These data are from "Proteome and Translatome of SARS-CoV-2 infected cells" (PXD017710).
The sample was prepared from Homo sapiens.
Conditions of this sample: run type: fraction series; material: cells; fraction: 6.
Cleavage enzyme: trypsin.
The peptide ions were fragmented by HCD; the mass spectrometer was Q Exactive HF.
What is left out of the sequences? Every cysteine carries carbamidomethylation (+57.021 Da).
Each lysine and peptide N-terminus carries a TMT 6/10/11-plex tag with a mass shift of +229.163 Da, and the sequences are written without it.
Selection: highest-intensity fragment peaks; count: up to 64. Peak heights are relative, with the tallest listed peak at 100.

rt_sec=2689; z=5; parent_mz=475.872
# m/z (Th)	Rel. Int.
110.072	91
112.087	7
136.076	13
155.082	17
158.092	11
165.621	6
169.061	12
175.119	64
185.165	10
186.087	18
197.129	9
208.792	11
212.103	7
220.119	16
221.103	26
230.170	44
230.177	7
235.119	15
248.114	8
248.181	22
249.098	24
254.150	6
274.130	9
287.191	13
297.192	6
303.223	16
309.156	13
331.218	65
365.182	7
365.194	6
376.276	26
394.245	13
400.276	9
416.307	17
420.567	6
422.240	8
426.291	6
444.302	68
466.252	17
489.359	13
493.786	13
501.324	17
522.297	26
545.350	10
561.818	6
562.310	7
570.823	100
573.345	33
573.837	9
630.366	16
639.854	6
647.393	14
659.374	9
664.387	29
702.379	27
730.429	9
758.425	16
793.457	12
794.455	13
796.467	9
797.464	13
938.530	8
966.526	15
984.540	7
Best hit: TLEGQLVQHPGPGIPRPGHR
Reliability: 99%
Modifications: only the fixed ones
Share of listed intensity explained: 64%
From protein: Unconventional myosin-XVIIIa (MYO18A, Q92614)
Location: 171-190
Organism: Homo sapiens
Neutral mass: 2374.324 Da
Order taken from the database: L6-H9, P12-R16, P17-H19
Fragment assignments:
175.119 y1 +R
466.252 y4 +PGH
493.786 y9^2
522.297 y10^2 +G
570.823 y11^2 +P
966.526 y18^2
331.218 b1 +T
444.302 b2 +L
573.345 b3 +E
630.366 b4 +G
758.425 b5 +Q
158.092 y1-17
702.379 y6-17
562.310 y11-17^2
426.291 b2-18
303.223 a1
416.307 a2
545.350 a3
730.429 a5
155.082 internal-PG
186.087 internal-GQ
212.103 internal-GPG
235.119 internal-HP
309.156 internal-PGPG
365.194 internal-VQH
422.240 internal-PGPGI
110.072 Imm-H
112.087 Imm-R-17
230.170 cleaved tag